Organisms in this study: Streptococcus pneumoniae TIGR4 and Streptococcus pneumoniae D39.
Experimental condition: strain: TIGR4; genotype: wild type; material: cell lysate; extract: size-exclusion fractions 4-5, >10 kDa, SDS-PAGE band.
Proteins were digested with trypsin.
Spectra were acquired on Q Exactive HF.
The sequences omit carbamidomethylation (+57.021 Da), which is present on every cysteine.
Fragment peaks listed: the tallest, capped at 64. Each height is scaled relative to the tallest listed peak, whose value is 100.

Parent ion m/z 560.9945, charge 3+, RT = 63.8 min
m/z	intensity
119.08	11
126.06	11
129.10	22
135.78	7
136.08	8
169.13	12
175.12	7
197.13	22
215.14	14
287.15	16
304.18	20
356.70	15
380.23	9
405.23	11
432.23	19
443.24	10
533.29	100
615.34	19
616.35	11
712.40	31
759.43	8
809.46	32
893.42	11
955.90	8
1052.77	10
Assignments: y6 at 615.34; y7 at 712.40; y7++ at 356.70; y8 at 809.46; y8++ at 405.23; b7 at 759.43; y1-H2O at 129.10; b4-NH3 at 443.24; Y immonium at 136.08
Peptide matches:
1) AKPYSIVIPPPNVTGK | 90%
Monoisotopic mass: 1679.9610 Da
Precursor error: +0.4 ppm
Share of listed intensity explained: 35%
Cleavages seen: 4 of 15
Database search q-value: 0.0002
From protein: Valine--tRNA ligase (valS, Q97S45)
Organism: Streptococcus pneumoniae
Order not fixed by the main ion series: A1-V7, P11-K16